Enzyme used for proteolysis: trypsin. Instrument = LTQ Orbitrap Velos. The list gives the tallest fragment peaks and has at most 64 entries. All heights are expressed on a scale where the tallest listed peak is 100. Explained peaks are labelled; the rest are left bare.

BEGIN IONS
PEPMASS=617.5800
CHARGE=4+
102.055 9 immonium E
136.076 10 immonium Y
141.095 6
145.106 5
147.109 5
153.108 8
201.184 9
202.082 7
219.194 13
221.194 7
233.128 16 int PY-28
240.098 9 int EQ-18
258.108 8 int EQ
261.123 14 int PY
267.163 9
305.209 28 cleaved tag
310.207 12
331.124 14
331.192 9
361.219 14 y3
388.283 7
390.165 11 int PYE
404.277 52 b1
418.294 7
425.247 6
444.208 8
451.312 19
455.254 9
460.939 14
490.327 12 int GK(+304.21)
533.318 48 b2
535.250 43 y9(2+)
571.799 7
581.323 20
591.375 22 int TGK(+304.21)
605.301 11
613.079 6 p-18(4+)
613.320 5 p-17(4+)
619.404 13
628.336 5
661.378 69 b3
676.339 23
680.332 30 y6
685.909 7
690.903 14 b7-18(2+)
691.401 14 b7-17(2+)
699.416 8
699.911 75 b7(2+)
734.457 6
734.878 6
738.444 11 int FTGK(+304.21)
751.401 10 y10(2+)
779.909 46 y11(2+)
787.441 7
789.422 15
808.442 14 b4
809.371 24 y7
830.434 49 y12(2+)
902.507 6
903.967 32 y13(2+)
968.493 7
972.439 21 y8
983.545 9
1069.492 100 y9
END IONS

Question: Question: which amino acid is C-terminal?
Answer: R = arginine.

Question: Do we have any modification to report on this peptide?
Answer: Yes, this peptide has an iTRAQ 8-plex tag on the N-terminus and an iTRAQ 8-plex tag on K7.

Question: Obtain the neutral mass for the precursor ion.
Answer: Subtract 1.00728 from the m/z and multiply the result by 4: 2466.291 Da.

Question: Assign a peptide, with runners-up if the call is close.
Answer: (+304.21)-VEQFTGK(+304.21)PYEFGDVSR
Reliability: 99%

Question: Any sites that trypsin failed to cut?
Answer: Missed sites: 0.

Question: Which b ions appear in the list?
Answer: b1, b2, b3, b4 and b7.

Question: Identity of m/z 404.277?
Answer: m/z 404.277 is due to b1, that is, the first residue (V), charge 1+.